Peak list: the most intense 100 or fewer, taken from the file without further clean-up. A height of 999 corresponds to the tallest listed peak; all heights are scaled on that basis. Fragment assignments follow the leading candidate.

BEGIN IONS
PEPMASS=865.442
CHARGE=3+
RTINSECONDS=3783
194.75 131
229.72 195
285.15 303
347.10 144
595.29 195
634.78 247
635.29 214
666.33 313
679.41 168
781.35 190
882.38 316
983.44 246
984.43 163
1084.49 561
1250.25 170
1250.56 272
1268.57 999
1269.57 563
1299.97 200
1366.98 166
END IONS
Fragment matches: 1268.57 y11 | 1269.57 y11 isotope | 1084.49 y9 | 882.38 y7 | 666.33 y5 | 285.15 b3 | 1250.56 y11-H2O | 634.78 y11++ | 983.44 y8 | 635.29 y11++ isotope | 595.29 y4 | 781.35 y6
Potential peptides:
1. GLNIFNAALLLADPSTTTDAEYQR (fairly confident)
Mods: none | Chemical formula: C114H180N30O39 | Calculated mass: 2593.3024 Da | Intensity explained: 77% | Residues whose order the peaks leave open: G1-N3, I4-D13, P14-S15, E21-R24

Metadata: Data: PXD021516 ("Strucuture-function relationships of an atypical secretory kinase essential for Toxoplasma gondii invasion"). Sample origin: Toxoplasma gondii GT1. Toxoplasma gondii tachyzoites with the rhoptry kinase RON13 knocked down were compared with parental parasites. RON4 was immunoprecipitated and analysed by mass spectrometry to study the RON complex. The study aims to show how RON13 affects phosphorylation and invasion. Digestion of the proteins employed trypsin. Tandem mass spectra were obtained on Q Exactive Plus.